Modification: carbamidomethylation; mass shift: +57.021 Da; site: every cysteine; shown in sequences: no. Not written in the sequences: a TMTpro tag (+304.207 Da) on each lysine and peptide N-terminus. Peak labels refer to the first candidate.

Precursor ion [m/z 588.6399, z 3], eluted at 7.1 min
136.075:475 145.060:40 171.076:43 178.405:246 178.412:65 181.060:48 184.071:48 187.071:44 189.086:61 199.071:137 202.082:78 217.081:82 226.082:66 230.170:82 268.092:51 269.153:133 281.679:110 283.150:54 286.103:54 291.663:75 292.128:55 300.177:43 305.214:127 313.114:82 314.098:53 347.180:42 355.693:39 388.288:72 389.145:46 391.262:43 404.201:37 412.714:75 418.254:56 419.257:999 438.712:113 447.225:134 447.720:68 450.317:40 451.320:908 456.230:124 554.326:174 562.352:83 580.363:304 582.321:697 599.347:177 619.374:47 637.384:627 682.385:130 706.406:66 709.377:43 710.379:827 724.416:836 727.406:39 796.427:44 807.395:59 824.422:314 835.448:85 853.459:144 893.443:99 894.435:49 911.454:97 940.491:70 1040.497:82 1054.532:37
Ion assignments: 419.257: b1, 451.320: y1, 724.416: y4, 710.379: b3, 582.321: b2, 637.384: y3, 136.075: imm(Y), 824.422: b4, 580.363: y2, 554.326: a2, 853.459: y5, 199.071: int. SE-18, 682.385: a3, 305.214: tag ion, 281.679: y2-18^2, 893.443: b5-18, 911.454: b5, 835.448: y5-18, 562.352: y2-18, 1040.497: b6, 217.081: int. SE, 202.082: int. NS, 940.491: y6, 706.406: y4-18, 189.086: int. SE-28, 807.395: b4-17, 292.128: int. YQ, 894.435: b5-17, 184.071: int. NS-18, 619.374: y3-18, 187.071: int. GE, 796.427: a4, 391.262: a1, 145.060: int. SG, 1054.532: y7
Match: NYQNSESGEK
Estimated probability: 99%
Other possibilities: none found
Theoretical neutral mass: 1762.8983 Da | Precursor mass error: -0.2 ppm | Share of listed intensity explained: 79% | Bonds covered: 9 of 9 | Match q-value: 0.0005 | From protein: Y-box-binding protein 1 (YBX1, P67809) | Position in protein: 161-170 | Species: Homo sapiens | Termini: one end was not made by the enzyme | Order not shown by the fragments: none

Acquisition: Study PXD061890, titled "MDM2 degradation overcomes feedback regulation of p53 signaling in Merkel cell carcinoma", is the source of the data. The sample analysed here came from Homo sapiens. The sample was digested using trypsin. These are HCD spectra acquired on Orbitrap Fusion Lumos.